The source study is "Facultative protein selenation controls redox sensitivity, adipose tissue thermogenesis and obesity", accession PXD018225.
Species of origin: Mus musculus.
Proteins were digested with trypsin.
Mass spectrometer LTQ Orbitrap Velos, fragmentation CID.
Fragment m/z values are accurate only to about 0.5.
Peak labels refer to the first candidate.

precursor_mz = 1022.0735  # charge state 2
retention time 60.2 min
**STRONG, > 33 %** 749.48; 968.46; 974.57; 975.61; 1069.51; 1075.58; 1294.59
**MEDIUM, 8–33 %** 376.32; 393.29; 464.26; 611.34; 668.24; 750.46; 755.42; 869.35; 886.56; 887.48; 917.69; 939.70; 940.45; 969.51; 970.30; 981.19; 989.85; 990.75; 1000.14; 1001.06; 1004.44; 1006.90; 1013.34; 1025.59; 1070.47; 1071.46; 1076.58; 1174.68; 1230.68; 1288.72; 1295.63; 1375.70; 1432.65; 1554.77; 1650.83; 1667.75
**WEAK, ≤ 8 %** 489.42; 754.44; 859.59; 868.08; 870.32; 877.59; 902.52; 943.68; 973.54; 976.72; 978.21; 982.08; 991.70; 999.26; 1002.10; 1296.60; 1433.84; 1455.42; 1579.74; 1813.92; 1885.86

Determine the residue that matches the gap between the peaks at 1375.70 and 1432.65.
Gap of 56.95 observed, consistent with residue mass 57.02 for glycine (G).

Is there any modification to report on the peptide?
Yes, the peptide has a TMT 6/10/11-plex tag on the N-terminus and a TMT 6/10/11-plex tag on K14.

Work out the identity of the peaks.
376.32 [y1 +K[TMT6plex]]; 489.42 [y2 +L]; 749.48 [y4 +PY]; 877.59 [y5 +Q]; 974.57 [y6 +P]; 1075.58 [y7 +T]; 1174.68 [y8 +V]; 1288.72 [y9 +N]; 1375.70 [y10 +S]; 1432.65 [y11 +G]; 1579.74 [y12 +F]; 1650.83 [y13 +A]; 393.29 [b1 +[TMT6plex]-Y]; 464.26 [b2 +A]; 611.34 [b3 +F]; 668.24 [b4 +G]; 755.42 [b5 +S]; 869.35 [b6 +N]; 968.46 [b7 +V]; 1069.51 [b8 +T]; 1294.59 [b10 +PQ]; 1554.77 [b12 +PY]; 1667.75 [b13 +L]; 859.59 [y5-H2O]; 940.45 [a7]; 1013.34 [precursor-H2O^2]; 750.46 [y4 iso1]; 870.32 [b6 iso1]; 969.51 [b7 iso1]; 975.61 [y6 iso1]; 1070.47 [b8 iso1]; 1076.58 [y7 iso1]; 1295.63 [b10 iso1]; 1433.84 [y11 iso1]

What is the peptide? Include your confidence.
[TMT6plex]-YAFGSNVTPQPYLK[TMT6plex] (confidence 0.99)

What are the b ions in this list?
b1, b2, b3, b4, b5, b6, b7, b8, b10, b12 and b13.

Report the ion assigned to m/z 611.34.
The peak at m/z 611.34 is the ion b3, which here means the first 3 residues (YAF), charge 1+.

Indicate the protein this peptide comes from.
Transcriptional adapter 1 (Tada1, Q99LM9), residues 206 to 219.

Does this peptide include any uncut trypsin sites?
No.